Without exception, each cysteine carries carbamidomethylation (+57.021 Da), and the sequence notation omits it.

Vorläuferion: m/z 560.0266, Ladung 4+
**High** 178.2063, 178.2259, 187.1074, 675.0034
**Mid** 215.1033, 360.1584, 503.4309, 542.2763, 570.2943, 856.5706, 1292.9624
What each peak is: 360.1584 y6²⁺; 675.0034 y16³⁺; 215.1033 b2 +DV; 187.1074 a2
Putative peptide: DVVK[GG]QQGLRQDHPGQM[Oxidation]DR (prob. 60%)
Measured neutral mass: 2236.077 Da

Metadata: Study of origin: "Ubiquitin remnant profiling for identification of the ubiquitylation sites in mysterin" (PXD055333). Sample from Homo sapiens. Sample conditions: strain: HEK293T; material: cells; genotype: mysterin ATPase mutant (K2426A/K2775A) overexpression; extract: K-ε-GG ubiquitin remnant peptide enrichment. The proteins had been digested by trypsin. Fragmentation was carried out by HCD, with Orbitrap Fusion Lumos as the instrument.